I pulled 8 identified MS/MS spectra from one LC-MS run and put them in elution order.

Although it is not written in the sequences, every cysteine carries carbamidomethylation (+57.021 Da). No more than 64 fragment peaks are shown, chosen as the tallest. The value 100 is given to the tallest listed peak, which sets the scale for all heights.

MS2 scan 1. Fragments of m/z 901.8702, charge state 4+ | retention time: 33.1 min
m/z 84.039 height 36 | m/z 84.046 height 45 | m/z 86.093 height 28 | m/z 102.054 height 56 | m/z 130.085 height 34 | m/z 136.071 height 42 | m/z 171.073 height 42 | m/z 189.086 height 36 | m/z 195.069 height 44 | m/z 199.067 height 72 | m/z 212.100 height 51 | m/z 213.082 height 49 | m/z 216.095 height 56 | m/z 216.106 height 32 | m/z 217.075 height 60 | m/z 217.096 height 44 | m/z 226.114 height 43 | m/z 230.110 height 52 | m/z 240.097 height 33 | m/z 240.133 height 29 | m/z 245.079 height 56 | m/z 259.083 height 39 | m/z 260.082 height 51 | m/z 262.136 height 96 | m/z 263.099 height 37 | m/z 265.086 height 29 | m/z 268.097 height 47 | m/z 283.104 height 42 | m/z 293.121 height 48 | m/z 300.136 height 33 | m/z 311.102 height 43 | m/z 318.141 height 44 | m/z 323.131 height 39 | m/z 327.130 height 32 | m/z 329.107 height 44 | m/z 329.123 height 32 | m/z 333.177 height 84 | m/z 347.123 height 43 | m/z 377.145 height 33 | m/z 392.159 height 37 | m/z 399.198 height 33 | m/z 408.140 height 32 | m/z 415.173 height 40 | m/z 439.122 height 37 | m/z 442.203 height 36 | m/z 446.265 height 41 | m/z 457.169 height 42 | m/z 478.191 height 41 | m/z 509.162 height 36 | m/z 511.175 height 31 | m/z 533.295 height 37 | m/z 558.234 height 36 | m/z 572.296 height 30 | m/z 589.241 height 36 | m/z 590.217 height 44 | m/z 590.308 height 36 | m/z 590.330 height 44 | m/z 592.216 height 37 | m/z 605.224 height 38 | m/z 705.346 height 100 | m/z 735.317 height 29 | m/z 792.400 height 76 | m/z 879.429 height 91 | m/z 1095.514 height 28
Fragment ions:
ion	m/z
y2+ +DK	262.136
y3+ +A	333.177
y4+ +L	446.265
y5+ +S	533.295
y6+ +G	590.308
y7+ +D	705.346
y8+ +S	792.400
y9+ +S	879.429
y11+ +SE	1095.514
b2+ +TN	216.095
b4+ +FD	478.191
y1-NH3+	130.085
y6-H2O+	572.296
b2-NH3+	199.067
b5-H2O+	589.241
b5-NH3+	590.217
int(SSDG)	347.123
int(NFD)	377.145
int(DEY)	408.140
E-H2O immonium	84.046
L/I immonium	86.093
E immonium	102.054
Proposed peptides:
- TNFDEYESEETQTQM[+15.9949]DSGGNETSESSDGSLADK 0.90

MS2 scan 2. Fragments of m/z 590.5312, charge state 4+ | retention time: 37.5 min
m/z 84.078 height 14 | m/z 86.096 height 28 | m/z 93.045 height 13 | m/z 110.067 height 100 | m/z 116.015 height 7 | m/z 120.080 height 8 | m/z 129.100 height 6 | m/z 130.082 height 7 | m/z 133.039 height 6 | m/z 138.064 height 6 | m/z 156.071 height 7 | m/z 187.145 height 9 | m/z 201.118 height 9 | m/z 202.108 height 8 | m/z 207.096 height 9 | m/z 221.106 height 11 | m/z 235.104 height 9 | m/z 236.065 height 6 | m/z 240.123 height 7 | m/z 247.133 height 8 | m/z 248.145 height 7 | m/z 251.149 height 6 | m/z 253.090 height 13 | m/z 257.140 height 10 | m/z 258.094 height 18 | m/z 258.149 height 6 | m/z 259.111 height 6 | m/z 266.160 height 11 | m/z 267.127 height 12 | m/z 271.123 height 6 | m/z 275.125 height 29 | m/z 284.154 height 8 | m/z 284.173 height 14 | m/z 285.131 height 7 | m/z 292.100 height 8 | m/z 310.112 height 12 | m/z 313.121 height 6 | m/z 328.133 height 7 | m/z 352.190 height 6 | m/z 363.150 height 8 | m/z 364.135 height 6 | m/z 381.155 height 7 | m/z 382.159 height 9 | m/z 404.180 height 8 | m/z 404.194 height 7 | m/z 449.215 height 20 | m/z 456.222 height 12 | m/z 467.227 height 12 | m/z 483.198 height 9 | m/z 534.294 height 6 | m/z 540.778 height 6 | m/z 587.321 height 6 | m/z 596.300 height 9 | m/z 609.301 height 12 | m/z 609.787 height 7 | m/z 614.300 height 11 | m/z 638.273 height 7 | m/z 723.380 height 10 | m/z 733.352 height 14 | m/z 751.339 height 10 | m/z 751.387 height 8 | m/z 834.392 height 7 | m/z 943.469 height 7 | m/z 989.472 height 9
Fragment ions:
ion	m/z
y2+ +HK	284.173
y4+ +GD	456.222
b2+ +HH	275.125
b2++	138.064
b5+ +FDT	638.273
b6+ +I	751.339
b8+ +HT	989.472
b10++ +LD	609.301
y1-H2O+	129.100
y1-NH3+	130.082
y2-H2O+	266.160
y3-NH3+	382.159
b3-H2O+	404.180
b6-H2O+	733.352
b16-H2O++	943.469
a1+	110.067
a2+	247.133
int(IH)	251.149
int(DH)	253.090
int(HF-CO)	257.140
int(HF)	285.131
int(GDH)	310.112
int(AGDH)	381.155
int(DTIH)	467.227
K-NH3 immonium	84.078
L/I immonium	86.096
F immonium	120.080
Proposed peptides:
- HHFDTIHTLDILDCNAGDHK 0.90

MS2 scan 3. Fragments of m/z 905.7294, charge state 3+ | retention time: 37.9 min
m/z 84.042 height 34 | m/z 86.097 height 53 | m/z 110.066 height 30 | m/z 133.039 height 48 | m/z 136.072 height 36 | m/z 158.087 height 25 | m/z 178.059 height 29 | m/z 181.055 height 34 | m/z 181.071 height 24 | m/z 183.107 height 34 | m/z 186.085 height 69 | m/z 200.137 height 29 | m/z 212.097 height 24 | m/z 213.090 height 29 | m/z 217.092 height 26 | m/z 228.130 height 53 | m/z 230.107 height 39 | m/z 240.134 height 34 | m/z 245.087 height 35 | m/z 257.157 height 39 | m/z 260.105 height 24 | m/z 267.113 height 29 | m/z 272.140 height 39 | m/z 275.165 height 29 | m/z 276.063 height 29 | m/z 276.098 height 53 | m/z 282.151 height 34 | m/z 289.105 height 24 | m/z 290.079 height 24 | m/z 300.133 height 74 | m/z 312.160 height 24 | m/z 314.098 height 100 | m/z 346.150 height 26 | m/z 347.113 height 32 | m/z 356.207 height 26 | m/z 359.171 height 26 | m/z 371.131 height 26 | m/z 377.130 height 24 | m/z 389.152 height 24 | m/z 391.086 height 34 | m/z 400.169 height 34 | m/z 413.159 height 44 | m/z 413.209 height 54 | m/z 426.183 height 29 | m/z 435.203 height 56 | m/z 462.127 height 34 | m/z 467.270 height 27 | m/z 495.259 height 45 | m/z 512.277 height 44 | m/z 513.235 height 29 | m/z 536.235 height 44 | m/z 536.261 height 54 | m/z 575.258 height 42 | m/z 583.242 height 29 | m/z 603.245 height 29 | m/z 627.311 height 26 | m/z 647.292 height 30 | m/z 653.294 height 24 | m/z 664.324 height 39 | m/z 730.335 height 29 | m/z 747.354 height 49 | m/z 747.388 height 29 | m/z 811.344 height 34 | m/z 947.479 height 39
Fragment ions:
ion	m/z
y2+ +QK	275.165
y3+ +C	435.203
y4+ +T	536.261
y5+ +Q	664.324
y6+ +M[+15.9949]	811.344
b2+ +NA	186.085
b3+ +N	300.133
b4+ +L	413.209
b5+ +V	512.277
b6+ +D	627.311
y2-H2O+	257.157
y4-NH3++	260.105
y5-NH3+	647.292
y6-CH4SO+	747.354
b5-NH3+	495.259
a2+	158.087
a3+	272.140
int(CVV)	359.171
int(ECV)	389.152
int(CDD)	391.086
int(ACDD)	462.127
E-H2O immonium	84.042
L/I immonium	86.097
Proposed peptides:
- NANLVDECVVACDDESIM[+15.9949]QTCQK 0.90

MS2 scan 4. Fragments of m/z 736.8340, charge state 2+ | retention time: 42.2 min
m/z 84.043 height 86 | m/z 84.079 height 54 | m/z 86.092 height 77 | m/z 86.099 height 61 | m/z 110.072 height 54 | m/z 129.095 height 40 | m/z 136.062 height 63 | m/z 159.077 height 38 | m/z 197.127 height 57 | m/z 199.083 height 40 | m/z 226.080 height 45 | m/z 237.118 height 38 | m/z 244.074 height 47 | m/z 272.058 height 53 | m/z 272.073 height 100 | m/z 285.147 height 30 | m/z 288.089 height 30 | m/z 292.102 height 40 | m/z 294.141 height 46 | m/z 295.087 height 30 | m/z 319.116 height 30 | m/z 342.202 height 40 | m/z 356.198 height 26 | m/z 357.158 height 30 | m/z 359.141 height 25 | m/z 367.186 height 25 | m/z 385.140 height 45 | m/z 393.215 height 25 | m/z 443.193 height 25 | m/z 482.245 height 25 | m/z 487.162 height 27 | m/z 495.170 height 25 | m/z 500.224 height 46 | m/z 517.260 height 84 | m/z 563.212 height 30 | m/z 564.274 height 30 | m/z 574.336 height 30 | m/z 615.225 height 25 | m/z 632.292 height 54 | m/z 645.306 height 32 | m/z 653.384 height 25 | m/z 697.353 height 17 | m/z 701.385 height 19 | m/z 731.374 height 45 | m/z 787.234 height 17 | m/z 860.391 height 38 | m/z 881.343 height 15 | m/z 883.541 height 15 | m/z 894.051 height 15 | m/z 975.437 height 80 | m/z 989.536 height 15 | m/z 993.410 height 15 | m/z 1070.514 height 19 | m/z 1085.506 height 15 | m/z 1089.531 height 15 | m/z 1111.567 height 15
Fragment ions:
ion	m/z
y5+	517.260
y6+ +D	632.292
y7+ +V	731.374
y8+ +E	860.391
y9+ +D	975.437
b2+ +[-17.0265]-QC	272.073
b3+ +L	385.140
y4-NH3+	443.193
y5-NH3+	500.224
y10-H2O+	1070.514
a1+	84.043
a2+	244.074
a3+	357.158
L/I immonium	86.099
Proposed peptides:
- [-17.0265]-QCLIDEVDGNGNR 0.99

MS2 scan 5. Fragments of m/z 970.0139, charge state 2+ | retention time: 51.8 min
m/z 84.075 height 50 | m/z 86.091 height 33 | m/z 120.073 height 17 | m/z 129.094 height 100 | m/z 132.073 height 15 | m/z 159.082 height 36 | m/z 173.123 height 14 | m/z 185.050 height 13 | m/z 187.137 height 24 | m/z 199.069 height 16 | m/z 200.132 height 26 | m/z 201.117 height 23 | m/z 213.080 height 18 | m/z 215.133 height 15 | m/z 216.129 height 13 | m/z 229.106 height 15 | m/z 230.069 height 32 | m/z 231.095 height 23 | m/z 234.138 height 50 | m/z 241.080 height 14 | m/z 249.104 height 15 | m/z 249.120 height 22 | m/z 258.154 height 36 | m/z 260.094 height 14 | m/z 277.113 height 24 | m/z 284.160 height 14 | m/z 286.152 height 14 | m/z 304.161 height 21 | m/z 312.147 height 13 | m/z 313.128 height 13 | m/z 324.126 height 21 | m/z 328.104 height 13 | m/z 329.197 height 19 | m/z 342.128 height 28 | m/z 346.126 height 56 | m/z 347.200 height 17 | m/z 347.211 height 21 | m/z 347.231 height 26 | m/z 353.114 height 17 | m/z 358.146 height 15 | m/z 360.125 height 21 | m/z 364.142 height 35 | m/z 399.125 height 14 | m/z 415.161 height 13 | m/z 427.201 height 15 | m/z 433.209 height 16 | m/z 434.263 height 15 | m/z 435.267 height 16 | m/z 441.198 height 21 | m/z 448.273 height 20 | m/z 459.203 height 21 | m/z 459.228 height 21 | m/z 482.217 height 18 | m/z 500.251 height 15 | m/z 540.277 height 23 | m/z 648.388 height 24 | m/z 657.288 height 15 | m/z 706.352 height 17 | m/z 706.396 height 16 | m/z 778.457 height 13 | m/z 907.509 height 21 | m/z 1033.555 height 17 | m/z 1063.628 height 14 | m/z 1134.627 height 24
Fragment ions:
ion	m/z
y2+ +SK	234.138
y3+ +I	347.231
y4+ +T	448.273
y6+ +EE	706.352
y9+ +DLV	1033.555
b2+ +AK	200.132
b3+ +F	347.211
y2-H2O+	216.129
b3-H2O+	329.197
b4-NH3+	459.228
Proposed peptides:
- AKFESLTEDLVEETISK 0.90

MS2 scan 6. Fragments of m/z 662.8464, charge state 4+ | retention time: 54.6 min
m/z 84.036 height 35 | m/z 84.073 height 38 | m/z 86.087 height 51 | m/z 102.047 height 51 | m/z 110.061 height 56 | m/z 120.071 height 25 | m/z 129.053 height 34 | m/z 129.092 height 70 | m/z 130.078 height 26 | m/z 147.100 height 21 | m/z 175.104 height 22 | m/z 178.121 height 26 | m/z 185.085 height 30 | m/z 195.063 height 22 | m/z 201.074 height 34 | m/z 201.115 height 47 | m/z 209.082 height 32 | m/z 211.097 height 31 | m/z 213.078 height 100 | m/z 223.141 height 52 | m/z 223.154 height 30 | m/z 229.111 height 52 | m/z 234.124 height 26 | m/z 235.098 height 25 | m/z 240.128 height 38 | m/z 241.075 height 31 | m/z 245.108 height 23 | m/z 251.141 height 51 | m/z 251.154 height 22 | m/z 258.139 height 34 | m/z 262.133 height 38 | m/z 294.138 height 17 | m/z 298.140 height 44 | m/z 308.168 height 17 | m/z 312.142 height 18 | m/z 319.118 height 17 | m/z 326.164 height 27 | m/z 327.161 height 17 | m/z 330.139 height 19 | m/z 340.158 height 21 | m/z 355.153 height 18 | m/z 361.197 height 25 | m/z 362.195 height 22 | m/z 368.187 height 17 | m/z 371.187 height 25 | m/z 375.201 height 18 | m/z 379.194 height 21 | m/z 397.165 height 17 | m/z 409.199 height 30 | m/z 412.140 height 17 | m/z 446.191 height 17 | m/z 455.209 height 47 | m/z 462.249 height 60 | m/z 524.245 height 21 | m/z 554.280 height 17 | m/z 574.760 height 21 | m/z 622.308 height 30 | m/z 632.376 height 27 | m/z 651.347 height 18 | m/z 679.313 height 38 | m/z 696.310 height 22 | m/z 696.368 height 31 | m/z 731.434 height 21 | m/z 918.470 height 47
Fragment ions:
ion	m/z
y2+ +DK	262.133
y4+ +SL	462.249
y6+ +GL	632.376
y7+ +V	731.434
b2+ +HI	251.154
b3+ +Q	379.194
b5+ +EN	622.308
b6+ +G	679.313
b6++	340.158
b10++	574.760
y2-NH3+	245.108
y6-NH3++	308.168
b3-H2O+	361.197
b3-NH3+	362.195
b8-H2O+	918.470
a2+	223.154
int(GLS-H2O)	240.128
int(GLS)	258.139
int(PDL)	326.164
int(IQE)	371.187
int(EPDL)	455.209
int(PDLEV)	554.280
Proposed peptides:
- HIQENGKEPDLEVVAEEVGLSLDK 0.90

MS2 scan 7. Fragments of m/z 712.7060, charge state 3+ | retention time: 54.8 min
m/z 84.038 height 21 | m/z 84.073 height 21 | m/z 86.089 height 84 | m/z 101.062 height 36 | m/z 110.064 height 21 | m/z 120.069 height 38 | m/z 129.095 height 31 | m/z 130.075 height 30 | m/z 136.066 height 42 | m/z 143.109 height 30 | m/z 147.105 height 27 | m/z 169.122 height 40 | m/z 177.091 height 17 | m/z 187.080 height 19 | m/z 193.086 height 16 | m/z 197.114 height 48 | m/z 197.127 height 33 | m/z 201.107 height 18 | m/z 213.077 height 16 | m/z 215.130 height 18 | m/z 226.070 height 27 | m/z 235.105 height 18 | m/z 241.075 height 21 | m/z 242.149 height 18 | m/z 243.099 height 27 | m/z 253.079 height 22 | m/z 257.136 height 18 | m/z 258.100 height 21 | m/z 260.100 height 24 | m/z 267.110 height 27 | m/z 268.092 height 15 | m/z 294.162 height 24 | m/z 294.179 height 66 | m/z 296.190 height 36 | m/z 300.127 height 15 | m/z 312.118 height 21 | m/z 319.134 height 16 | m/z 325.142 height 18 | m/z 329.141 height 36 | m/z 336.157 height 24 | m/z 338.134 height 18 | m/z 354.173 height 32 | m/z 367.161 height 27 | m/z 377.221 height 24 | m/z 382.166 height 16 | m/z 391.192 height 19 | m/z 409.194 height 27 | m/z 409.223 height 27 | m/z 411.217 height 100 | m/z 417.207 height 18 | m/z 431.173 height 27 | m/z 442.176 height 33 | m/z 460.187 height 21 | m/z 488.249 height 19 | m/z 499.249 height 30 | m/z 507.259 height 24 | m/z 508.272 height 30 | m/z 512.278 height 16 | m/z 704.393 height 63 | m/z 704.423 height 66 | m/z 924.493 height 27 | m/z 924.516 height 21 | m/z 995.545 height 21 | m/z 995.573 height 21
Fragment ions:
ion	m/z
y2+ +FK	294.179
y4+ +VD	508.272
y6+ +PV	704.393
y8+ +GY	924.493
b5+	499.249
y3-H2O+	391.192
Proposed peptides:
- GIQEAMQNGVLAGYPVVDFK 0.90

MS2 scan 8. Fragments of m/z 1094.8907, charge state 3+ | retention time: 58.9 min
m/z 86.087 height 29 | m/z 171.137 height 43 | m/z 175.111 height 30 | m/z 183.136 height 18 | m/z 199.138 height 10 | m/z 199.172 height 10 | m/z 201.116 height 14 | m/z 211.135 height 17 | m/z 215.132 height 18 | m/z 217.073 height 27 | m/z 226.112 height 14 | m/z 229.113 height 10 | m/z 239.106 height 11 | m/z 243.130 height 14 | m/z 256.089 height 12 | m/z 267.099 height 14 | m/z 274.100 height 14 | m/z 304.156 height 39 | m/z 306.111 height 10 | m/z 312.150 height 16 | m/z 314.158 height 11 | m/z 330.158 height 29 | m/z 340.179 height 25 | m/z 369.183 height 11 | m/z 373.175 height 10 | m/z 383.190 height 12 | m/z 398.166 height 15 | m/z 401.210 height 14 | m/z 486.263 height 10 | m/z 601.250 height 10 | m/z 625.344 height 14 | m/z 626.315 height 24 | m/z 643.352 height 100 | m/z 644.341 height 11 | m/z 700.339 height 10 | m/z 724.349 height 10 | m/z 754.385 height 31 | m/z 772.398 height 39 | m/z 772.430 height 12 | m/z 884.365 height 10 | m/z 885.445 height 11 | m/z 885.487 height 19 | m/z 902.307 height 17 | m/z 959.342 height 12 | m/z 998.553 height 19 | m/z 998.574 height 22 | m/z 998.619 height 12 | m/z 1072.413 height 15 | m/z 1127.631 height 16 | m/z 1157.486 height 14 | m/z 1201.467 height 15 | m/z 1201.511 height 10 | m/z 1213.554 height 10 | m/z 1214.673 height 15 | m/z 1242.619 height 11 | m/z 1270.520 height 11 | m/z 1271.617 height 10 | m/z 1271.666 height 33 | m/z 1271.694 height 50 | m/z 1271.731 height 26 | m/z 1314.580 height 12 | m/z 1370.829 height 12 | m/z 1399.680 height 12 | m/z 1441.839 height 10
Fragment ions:
ion	m/z
y2+ +ER	304.156
y5+ +PLE	643.352
y6+ +E	772.398
y7+ +I	885.487
y8+ +L	998.553
y9+ +E	1127.631
y10+ +S	1214.673
y11+ +G	1271.666
b2+ +VV	199.138
b4+ +SD	401.210
b11+	1157.486
b12+ +I	1270.520
y5-H2O+	625.344
y5-NH3+	626.315
y6-H2O+	754.385
b4-H2O+	383.190
int(VGSE)	373.175
Proposed peptides:
- VVSDDCGTHEGIEITDIAVGSELIEPLEER 0.90

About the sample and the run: Sample conditions: organism: Helicobacter pylori. Digest: trypsin.